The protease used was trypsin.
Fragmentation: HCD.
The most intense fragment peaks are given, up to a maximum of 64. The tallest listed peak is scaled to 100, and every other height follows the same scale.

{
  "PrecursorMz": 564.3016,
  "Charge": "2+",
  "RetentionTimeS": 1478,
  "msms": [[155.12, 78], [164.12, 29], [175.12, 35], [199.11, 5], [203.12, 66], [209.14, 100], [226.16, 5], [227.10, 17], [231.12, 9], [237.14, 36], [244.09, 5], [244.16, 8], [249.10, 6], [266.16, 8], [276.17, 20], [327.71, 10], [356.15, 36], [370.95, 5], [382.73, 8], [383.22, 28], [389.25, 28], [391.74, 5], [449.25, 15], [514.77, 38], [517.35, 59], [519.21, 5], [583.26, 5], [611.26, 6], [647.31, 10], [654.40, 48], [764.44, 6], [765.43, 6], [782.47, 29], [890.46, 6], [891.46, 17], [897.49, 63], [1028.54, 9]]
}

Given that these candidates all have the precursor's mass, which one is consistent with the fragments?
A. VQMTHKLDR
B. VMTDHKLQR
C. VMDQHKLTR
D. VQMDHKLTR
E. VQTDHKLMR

C
Matched b and y ions: 4 for A, 6 for B, 14 for C, 9 for D and 3 for E.

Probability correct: 0.99
Fragment annotation:
y1: 175.12
a2: 203.12
b2: 231.12
internal DQ: 244.09
internal HK: 266.16
y2: 276.17
y5²⁺: 327.71
y6-H2O²⁺: 382.73
y6-NH3²⁺: 383.22
y3: 389.25
y6²⁺: 391.74
y7²⁺: 449.25
y8²⁺: 514.77
y4: 517.35
a5: 583.26
b5: 611.26
y5: 654.40
y6-H2O: 764.44
y6-NH3: 765.43
y6: 782.47
y7: 897.49
y8: 1028.54